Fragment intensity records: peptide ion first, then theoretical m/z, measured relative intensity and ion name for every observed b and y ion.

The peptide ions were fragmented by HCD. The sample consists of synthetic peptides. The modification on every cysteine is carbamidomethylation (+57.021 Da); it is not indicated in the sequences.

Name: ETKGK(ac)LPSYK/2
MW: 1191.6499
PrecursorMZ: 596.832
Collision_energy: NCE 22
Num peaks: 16
231.0975 2 b(2)
310.1761 7 y(2)
359.1925 5 b(3)
397.2082 3 y(3)
416.2140 2 b(4)
481.7871 63 y(8)++
494.2609 45 y(4)
532.3110 100 y(9)++
586.3195 7 b(5)
607.3450 19 y(5)
699.4036 17 b(6)
777.4505 5 y(6)
834.4720 56 y(7)
883.4883 3 b(8)
962.5670 11 y(8)
1046.5516 10 b(9)

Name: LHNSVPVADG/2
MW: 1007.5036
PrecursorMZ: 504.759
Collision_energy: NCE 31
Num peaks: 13
191.0663 100 y(2)
262.1034 27 y(3)
324.6768 59 b(6)++
365.1932 18 b(3)
374.2110 9 b(7)++
409.7296 7 b(8)++
452.2252 16 b(4)
458.2245 15 y(5)
467.2431 19 b(9)++
551.2936 76 b(5)
648.3464 11 b(6)
747.4148 56 b(7)
818.4519 26 b(8)

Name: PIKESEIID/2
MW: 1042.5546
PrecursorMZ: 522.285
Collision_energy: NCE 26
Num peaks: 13
134.0448 24 y(1)
211.1441 12 b(2)
247.1288 89 y(2)
339.2391 7 b(3)
342.6818 3 b(6)++
360.2129 3 y(3)
399.2238 36 b(7)++
455.7658 9 b(8)++
468.2816 5 b(4)
555.3137 3 b(5)
684.3563 26 b(6)
797.4404 100 b(7)
833.4251 9 y(7)

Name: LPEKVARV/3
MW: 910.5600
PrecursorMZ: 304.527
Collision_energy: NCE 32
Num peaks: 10
118.0863 1 y(1)
211.1441 2 b(2)
274.1874 6 y(2)
286.6976 4 y(5)++
345.2245 68 y(3)
351.2189 3 y(6)++
399.7452 12 y(7)++
444.2929 72 y(4)
572.3879 100 y(5)
701.4304 99 y(6)

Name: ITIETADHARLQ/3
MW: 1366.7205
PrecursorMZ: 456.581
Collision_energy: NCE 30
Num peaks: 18
147.0764 16 y(1)
215.1390 80 b(2)
260.1605 6 y(2)
312.6824 15 y(5)++
370.1959 11 y(6)++
405.7145 14 y(7)++
416.2616 12 y(3)
456.2383 100 y(8)++
487.2987 29 y(4)
520.7596 70 y(9)++
554.7909 3 b(10)++
577.3016 89 y(10)++
624.3576 39 y(5)
627.8255 85 y(11)++
739.3846 28 y(6)
810.4217 23 y(7)
911.4694 38 y(8)
1040.5120 33 y(9)

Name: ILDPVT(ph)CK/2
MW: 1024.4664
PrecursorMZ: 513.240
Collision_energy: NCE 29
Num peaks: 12
147.1128 10 y(1)
227.1754 61 b(2)
307.1435 18 y(2)
342.2024 32 b(3)
342.6429 14 y(5)++
400.1564 4 y(6)++
456.6985 3 y(7)++
488.1575 4 y(3)
587.2259 2 y(4)
684.2786 100 y(5)
799.3056 99 y(6)
912.3896 33 y(7)

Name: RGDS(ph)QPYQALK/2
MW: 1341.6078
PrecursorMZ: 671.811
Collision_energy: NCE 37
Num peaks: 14
147.1128 100 y(1)
214.1299 8 b(2)
260.1969 69 y(2)
329.1568 51 b(3)
331.2340 49 y(3)
361.1369 15 b(6)++
459.2926 14 y(4)
506.6978 9 b(8)++
542.2164 9 b(9)++
624.2137 59 b(5)
719.4086 25 y(6)
884.3298 45 b(7)
1012.3884 29 b(8)
1083.4255 29 b(9)

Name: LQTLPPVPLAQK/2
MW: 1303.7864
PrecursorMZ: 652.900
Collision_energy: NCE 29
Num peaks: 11
147.1128 1 y(1)
242.1499 28 b(2)
343.1976 29 b(3)
346.2085 1 y(3)
425.2633 12 y(8)++
456.2816 3 b(4)
556.3453 19 y(5)
752.4665 7 y(7)
849.5193 100 y(8)
962.6033 5 y(9)
1063.6510 13 y(10)